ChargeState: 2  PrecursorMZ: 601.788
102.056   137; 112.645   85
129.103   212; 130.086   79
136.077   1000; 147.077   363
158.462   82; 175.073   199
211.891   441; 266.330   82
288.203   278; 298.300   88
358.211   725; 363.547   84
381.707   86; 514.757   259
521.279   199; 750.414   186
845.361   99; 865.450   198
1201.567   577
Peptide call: SSYDTKYPGGK (0.99)
Chemical formula: C53H79N13O19 | Monoisotopic mass: 1201.5615 Da | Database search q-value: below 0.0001 | Source protein: 1-phosphofructokinase (fruK, O31714) | Protein positions: 28-38 | Species: Bacillus subtilis | Neutral mass: 1201.561 Da | Residues whose order the peaks leave open: T5-K6, P8-K11
Ion assignments:
102.056   137 "unknown"; 112.645   85 "unknown"
129.103   212 "y1-18"; 130.086   79 "y1-17"
136.077   1000 "Y immonium"; 147.077   363 "a2"
158.462   82 "unknown"; 175.073   199 "b2"
211.891   441 "unknown"; 266.330   82 "unknown"
288.203   278 "unknown"; 298.300   88 "unknown"
358.211   725 "y4"; 363.547   84 "unknown"
381.707   86 "unknown"; 514.757   259 "y9^2+"
521.279   199 "y5"; 750.414   186 "y7"
845.361   99 "b7"; 865.450   198 "y8"
1201.567   577 "unknown"

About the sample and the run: Species of origin: Bacillus subtilis subsp. subtilis str. 168. Sample details: strain: 168. Proteins were digested with trypsin. Acquisition was done on Q Exactive.